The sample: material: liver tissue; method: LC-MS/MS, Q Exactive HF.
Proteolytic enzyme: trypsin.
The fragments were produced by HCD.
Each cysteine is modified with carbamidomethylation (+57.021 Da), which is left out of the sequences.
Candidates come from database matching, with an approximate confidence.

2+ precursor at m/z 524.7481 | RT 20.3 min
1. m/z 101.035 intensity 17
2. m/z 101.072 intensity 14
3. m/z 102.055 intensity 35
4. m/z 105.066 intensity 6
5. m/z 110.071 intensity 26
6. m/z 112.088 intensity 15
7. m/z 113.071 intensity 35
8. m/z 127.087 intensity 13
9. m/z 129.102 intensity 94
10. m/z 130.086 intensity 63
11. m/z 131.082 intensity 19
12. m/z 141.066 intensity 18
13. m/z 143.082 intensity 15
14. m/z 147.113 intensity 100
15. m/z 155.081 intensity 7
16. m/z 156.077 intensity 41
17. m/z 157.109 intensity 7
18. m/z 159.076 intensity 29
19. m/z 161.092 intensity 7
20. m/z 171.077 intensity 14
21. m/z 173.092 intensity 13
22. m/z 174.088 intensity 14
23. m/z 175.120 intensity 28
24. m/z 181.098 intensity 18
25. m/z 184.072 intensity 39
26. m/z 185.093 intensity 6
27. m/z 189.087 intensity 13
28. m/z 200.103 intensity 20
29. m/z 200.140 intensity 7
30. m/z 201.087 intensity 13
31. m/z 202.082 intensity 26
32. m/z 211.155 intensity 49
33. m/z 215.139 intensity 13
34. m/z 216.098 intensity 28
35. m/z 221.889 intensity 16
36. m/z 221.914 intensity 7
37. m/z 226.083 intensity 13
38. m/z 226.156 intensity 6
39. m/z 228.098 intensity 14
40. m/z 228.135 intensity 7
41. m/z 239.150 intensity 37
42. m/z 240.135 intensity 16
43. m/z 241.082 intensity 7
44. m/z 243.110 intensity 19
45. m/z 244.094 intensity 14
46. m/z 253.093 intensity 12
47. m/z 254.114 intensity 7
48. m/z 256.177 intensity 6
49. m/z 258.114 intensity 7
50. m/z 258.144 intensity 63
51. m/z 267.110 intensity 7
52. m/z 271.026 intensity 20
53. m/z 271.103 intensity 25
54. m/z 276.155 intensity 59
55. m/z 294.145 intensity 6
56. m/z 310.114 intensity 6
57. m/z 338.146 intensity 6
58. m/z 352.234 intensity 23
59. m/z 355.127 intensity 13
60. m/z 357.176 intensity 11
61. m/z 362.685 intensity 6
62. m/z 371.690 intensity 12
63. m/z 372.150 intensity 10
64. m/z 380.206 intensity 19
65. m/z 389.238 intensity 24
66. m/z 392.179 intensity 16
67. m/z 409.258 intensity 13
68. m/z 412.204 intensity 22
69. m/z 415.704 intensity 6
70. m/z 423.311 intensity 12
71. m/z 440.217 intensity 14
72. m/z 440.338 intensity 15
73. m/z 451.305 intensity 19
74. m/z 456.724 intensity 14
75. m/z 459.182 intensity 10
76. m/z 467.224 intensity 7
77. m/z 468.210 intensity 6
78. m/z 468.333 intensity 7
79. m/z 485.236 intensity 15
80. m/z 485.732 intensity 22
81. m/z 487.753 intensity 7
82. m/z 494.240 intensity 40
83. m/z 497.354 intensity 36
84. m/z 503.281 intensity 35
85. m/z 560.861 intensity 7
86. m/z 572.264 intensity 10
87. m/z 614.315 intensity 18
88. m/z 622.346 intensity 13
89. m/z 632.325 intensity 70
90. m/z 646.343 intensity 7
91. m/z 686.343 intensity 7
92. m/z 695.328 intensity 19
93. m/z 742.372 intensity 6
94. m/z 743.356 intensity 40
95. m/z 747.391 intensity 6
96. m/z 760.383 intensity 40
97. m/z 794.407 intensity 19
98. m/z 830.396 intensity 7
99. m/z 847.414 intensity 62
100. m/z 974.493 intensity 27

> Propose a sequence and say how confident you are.
  (+43.01)-GTSQENIEK 99%

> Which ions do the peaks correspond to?
101.035 → b1
101.072 → imm Q
102.055 → imm E
129.102 → y1-H2O
130.086 → y1-NH3
147.113 → y1
174.088 → a2
184.072 → b2-H2O
202.082 → b2
258.144 → y2-H2O
271.103 → b3-H2O
276.155 → y2
357.176 → internal ENI
371.690 → y6-H2O^2
372.150 → internal QEN
389.238 → y3
459.182 → internal SQEN
485.236 → internal QENI
503.281 → y4
614.315 → y5-H2O
632.325 → y5
742.372 → y6-H2O
743.356 → y6-NH3
760.383 → y6
847.414 → y7